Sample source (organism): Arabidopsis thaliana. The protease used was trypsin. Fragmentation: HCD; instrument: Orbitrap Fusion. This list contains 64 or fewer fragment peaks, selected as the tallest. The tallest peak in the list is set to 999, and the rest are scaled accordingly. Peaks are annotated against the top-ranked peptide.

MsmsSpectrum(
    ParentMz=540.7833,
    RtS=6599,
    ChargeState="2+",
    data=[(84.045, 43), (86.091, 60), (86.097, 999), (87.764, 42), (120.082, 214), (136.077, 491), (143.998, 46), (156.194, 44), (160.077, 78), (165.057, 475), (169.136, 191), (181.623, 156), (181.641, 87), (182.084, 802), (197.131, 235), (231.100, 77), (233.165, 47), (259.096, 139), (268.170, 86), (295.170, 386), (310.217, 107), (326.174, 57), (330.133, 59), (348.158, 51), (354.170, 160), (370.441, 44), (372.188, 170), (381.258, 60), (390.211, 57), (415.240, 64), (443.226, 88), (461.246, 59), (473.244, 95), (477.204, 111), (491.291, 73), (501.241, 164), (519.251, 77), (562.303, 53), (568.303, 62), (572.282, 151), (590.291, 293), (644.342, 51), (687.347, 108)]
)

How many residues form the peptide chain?
Residues: 9.

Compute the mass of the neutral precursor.
By the relation M = (m/z − 1.00728) × 2, M is 1079.552 Da.

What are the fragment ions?
y(1) (182.084), y(2) (295.170), y(4) (491.291), b(2) (259.096), b(4) (519.251), b(5) (590.291), b(6) (687.347), b(3)-H2O (354.170), b(4)-H2O (501.241), b(5)-H2O (572.282), a(2) (231.100), int(PV-CO) (169.136), int(PV) (197.131), int(APV) (268.170), int(PVL) (310.217), int(APVL) (381.258), int(ELF) (390.211), int(FAPV) (415.240), int(ELFA) (461.246), imm. E-H2O (84.045), imm. L/I (86.097), imm. F (120.082), imm. Y (136.077)

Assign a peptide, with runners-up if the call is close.
EELFAPVLY (99%)

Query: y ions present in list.
y1, y2 and y4.

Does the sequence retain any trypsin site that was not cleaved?
Missed sites: 0.

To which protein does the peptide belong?
Aldehyde dehydrogenase family 7 member B4 (ALDH7B4, Q9SYG7), residues 395 to 403.